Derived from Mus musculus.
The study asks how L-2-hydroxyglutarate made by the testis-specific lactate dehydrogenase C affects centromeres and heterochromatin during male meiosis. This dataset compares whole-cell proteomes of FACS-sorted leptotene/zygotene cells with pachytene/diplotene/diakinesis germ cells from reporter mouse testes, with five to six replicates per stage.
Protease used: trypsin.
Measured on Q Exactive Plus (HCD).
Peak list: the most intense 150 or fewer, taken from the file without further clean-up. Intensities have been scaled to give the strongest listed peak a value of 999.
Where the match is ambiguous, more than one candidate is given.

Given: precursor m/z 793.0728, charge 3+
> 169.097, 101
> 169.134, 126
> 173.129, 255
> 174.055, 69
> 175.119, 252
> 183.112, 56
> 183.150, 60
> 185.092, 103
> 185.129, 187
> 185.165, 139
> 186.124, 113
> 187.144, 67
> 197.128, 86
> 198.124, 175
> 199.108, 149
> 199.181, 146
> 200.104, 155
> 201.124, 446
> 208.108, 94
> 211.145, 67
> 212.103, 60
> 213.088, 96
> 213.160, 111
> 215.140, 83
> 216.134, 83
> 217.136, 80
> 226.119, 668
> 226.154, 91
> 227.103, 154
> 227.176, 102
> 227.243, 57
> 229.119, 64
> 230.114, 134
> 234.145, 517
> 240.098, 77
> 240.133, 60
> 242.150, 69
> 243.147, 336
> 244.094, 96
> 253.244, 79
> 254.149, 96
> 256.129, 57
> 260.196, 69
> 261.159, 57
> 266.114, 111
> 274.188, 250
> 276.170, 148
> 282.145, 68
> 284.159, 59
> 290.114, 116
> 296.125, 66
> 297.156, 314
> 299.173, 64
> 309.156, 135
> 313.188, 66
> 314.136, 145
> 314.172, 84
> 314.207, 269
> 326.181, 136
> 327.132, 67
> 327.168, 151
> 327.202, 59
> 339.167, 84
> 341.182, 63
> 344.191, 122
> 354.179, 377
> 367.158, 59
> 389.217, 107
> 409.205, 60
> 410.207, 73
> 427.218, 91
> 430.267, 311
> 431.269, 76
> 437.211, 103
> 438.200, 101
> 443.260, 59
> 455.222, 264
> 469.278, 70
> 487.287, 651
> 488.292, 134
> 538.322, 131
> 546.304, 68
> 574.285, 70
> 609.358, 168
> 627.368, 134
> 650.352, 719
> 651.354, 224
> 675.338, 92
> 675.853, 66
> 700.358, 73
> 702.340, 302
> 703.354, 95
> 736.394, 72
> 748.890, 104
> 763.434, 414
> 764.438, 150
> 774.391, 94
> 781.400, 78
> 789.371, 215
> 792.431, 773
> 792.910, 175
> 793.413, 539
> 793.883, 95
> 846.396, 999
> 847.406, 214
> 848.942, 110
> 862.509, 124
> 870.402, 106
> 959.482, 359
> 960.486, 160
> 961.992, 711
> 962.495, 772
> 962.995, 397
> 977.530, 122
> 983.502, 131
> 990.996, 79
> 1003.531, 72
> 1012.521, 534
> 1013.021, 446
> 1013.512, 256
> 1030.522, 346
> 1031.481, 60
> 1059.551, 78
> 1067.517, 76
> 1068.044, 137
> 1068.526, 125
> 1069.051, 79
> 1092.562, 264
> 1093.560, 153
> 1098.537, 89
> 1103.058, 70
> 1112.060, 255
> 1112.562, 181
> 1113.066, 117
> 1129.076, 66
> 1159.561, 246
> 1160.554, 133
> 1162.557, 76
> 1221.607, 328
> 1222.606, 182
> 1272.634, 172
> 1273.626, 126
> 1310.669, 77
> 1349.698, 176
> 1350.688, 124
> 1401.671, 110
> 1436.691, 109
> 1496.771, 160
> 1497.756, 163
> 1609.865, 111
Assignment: GPAQTPESLFKEDDVLYGPVSK
ID confidence: near certain, 99%
Other candidates: none in contention
Mods: none; Elemental formula: C107H165N25O36; Calculated mass: 2376.1849 Da; Precursor error: +4.9 ppm; Bond coverage: 17 of 21; Residues the ladder does not order: G1-P2, P6-E7, P19-V20, S21-K22
Ion assignments:
- 962.495: y17++ iso1
- 650.352: y6
- 961.992: y17++
- 226.119: b3
- 487.287: y5
- 1012.521: y18++
- 234.145: y2
- 201.124: int(SL)
- 1013.021: y18++ iso1
- 763.434: y7
- 962.995: y17++ iso2
- 354.179: b4
- 1221.607: y11
- 297.156: int(PAQ)
- 430.267: y4
- 455.222: b5
- 1092.562: y10
- 173.129: int(SL-CO)
- 1112.060: y20++
- 651.354: y6 iso1
- 1222.606: y11 iso1
- 1112.562: y20++ iso1
- 1349.698: y12
- 198.124: a3
- 1496.771: y13
- 200.104: int(AQ)
- 227.103: int(PE)
- 1093.560: y10 iso1
- 327.168: int(QTP)
- 764.438: y7 iso1
- 199.108: int(TP)
- 276.170: int(FK)
- 314.136: int(PES)
- 185.165: int(VL-CO)
- 1068.044: y19-NH3++
- 326.181: a4
- 309.156: int(QTP-H2O)
- 230.114: int(QT)
- 488.292: y5 iso1
- 169.134: int(PV-CO)
- 862.509: y8
- 977.530: y9
- 1113.066: y20++ iso2
- 213.160: int(VL)
- 1609.865: y14
- 848.942: y15++
- 748.890: y13++
- 437.211: b5-H2O
- 438.200: b5-NH3
- 169.097: int(PA)
- 254.149: int(GPV)
- 208.108: b3-H2O
- 427.218: int(PESL)
- 197.128: int(PV)
- 216.134: y2-H2O
- 431.269: y4 iso1
- 1103.058: y20-H2O++
- 574.285: int(PESLF)
- 469.278: y5-H2O
- 296.125: int(PES-H2O)
- 341.182: int(GPVS)
- 212.103: int(QT-H2O)
- 284.159: int(PVS)
- 261.159: int(LF)
- 183.112: int(SL-H2O)